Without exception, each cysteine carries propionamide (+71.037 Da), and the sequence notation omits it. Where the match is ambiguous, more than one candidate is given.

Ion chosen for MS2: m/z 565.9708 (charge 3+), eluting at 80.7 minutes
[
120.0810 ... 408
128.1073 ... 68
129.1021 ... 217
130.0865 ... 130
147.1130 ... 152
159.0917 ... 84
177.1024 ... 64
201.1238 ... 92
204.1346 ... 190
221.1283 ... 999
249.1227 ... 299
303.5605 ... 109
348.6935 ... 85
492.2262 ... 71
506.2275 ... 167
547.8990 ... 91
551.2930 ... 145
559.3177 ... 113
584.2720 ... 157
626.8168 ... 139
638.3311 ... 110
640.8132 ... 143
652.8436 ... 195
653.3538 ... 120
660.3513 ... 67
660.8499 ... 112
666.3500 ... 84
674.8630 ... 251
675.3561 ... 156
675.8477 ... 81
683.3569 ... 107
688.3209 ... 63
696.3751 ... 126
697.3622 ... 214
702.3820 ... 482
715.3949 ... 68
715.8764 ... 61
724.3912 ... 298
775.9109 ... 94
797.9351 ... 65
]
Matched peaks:
* 147.1130 = y1
* 204.1346 = y2
* 674.8630 = y13^2+
* 724.3912 = y14^2+
* 797.9351 = y15^2+
* 249.1227 = b2
* 129.1021 = y1-H2O
* 130.0865 = y1-NH3
* 666.3500 = y13-NH3^2+
* 715.3949 = y14-H2O^2+
* 715.8764 = y14-NH3^2+
* 221.1283 = a2
* 120.0810 = imm. F
Call: TFVNITPAEVGILVGK with a calcium ion in place of two protons (+37.947 Da); the site is not settled
Reliability: weak
Precursor neutral mass: 1694.891 Da

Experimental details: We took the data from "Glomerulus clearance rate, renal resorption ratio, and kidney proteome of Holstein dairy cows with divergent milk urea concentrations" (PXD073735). The biological material was derived from Bos taurus. Enzymatic digestion was performed using trypsin. MS/MS acquired on Q Exactive HF.